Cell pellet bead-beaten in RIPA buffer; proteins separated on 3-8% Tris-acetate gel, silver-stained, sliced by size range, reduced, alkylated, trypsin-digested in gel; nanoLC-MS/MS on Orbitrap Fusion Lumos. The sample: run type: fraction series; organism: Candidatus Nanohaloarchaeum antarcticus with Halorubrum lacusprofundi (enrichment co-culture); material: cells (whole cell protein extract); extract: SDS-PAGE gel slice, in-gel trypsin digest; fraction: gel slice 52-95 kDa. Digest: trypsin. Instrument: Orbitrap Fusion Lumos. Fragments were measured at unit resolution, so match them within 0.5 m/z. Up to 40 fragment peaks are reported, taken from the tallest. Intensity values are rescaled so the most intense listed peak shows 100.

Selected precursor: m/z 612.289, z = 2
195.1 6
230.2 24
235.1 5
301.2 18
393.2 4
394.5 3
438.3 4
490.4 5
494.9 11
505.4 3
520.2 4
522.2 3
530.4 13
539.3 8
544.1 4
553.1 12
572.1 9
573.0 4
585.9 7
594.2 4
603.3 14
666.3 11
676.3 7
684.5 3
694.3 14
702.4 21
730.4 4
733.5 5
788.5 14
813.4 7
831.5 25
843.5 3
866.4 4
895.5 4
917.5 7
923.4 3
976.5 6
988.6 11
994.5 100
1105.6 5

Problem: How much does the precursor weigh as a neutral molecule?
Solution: In daltons, 1222.563, from (m/z − 1.00728) × 2.

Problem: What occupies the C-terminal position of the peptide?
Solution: Lysine, K.

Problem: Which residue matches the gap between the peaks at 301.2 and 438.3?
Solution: Peak-to-peak difference 137.1; matches histidine (H), residue mass 137.1.

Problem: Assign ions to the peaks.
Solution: 301.2 y3 | 438.3 y4 | 539.3 y5 | 702.4 y6 | 831.5 y7 | 994.5 y8 | 230.2 b2 | 393.2 b3 | 522.2 b4 | 923.4 b7 | 684.5 y6-H2O | 813.4 y7-H2O | 976.5 y8-H2O | 1105.6 y9-NH3 | 505.4 b4-NH3 | 530.4 b9-H2O 2+ | 895.5 a7 | 603.3 precursor-H2O 2+

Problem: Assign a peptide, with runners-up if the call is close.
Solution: TQYEYTHPGK (confident)